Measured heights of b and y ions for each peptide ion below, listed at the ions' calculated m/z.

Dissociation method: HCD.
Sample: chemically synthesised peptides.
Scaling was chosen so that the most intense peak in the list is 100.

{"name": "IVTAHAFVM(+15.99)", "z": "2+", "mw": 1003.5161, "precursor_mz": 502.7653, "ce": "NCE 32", "peak_mz": [166.05, 213.16, 265.12, 297.17, 314.21, 385.24, 412.19, 483.23, 522.30, 593.34, 620.29, 691.32, 740.41, 792.37, 839.48, 891.44], "rel_int": [100, 37, 29, 1, 4, 1, 6, 9, 10, 32, 25, 8, 36, 79, 11, 25], "label": ["y1", "b2", "y2", "b6 2+", "b3", "b4", "y3", "y4", "b5", "b6", "y5", "y6", "b7", "y7", "b8", "y8"]}

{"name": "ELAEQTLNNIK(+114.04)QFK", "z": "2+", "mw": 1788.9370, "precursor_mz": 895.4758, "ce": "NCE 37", "peak_mz": [147.11, 243.13, 294.18, 314.17, 422.24, 443.21, 571.27, 664.38, 777.46, 891.50, 1005.55, 1118.63, 1219.68, 1347.74], "rel_int": [22, 64, 32, 30, 29, 22, 5, 100, 25, 33, 59, 36, 34, 8], "label": ["y1", "b2", "y2", "b3", "y3", "b4", "b5", "y4", "y5", "y6", "y7", "y8", "y9", "y10"]}

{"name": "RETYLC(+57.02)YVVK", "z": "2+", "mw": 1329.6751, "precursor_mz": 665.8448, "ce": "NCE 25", "peak_mz": [147.11, 246.18, 286.15, 332.18, 345.25, 412.19, 493.72, 508.31, 543.26, 550.26, 592.79, 663.35, 668.34, 781.43, 823.38, 986.44, 1045.54, 1085.51, 1174.58, 1184.58], "rel_int": [55, 76, 2, 3, 13, 15, 35, 8, 33, 5, 5, 17, 8, 2, 37, 61, 3, 100, 3, 78], "label": ["y1", "y2", "b2", "b5 2+", "y3", "b6 2+", "b7 2+", "y4", "b8 2+", "b4", "b9 2+", "b5", "y5", "y6", "b6", "b7", "y8", "b8", "y9", "b9"]}

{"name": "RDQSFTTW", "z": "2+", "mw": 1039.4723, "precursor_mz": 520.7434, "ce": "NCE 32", "peak_mz": [205.10, 272.14, 306.14, 368.17, 400.19, 487.23, 634.29, 735.34, 836.39], "rel_int": [100, 7, 60, 5, 9, 34, 51, 64, 85], "label": ["y1", "b2", "y2", "b6 2+", "b3", "b4", "b5", "b6", "b7"]}

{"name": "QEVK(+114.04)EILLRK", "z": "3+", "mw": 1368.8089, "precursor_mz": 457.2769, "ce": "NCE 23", "peak_mz": [147.11, 208.65, 258.11, 265.19, 300.16, 303.21, 321.74, 357.18, 364.68, 386.26, 416.30, 421.22, 477.77, 507.33, 529.38, 556.86, 612.36, 621.38, 642.47, 728.36, 771.51, 841.44], "rel_int": [5, 2, 11, 19, 2, 8, 48, 5, 4, 10, 66, 6, 3, 29, 100, 72, 9, 32, 21, 6, 7, 3], "label": ["y1", "y3 2+", "b2", "y4 2+", "b4 2+", "y2", "y5 2+", "b3", "b5 2+", "y6 2+", "y3", "b6 2+", "b7 2+", "y7 2+", "y4", "y8 2+", "b9 2+", "y9 2+", "y5", "b5", "y6", "b6"]}

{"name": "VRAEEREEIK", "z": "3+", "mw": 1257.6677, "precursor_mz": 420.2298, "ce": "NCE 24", "peak_mz": [147.11, 260.20, 337.70, 371.20, 402.22, 435.73, 456.26, 500.25, 502.26, 556.79, 585.30], "rel_int": [12, 23, 2, 1, 25, 4, 14, 100, 2, 37, 1], "label": ["y1", "y2", "y5 2+", "b6 2+", "y6 2+", "b7 2+", "b4", "b8 2+", "y8 2+", "b9 2+", "b5"]}

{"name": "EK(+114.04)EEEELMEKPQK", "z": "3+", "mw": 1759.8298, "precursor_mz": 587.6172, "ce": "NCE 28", "peak_mz": [147.11, 250.66, 372.22, 380.70, 437.25, 444.68, 500.32, 501.23, 501.77, 566.29, 629.36, 630.27, 630.81, 695.33, 759.32, 760.40, 807.87, 816.40, 873.49, 888.36, 1001.44, 1002.53], "rel_int": [19, 7, 46, 37, 42, 6, 25, 4, 14, 10, 67, 5, 19, 56, 9, 100, 5, 5, 29, 30, 20, 8], "label": ["y1", "y4 2+", "y3", "y6 2+", "y7 2+", "b6 2+", "y4", "b3", "y8 2+", "y9 2+", "y5", "b4", "y10 2+", "y11 2+", "b5", "y6", "b12 2+", "y12 2+", "y7", "b6", "b7", "y8"]}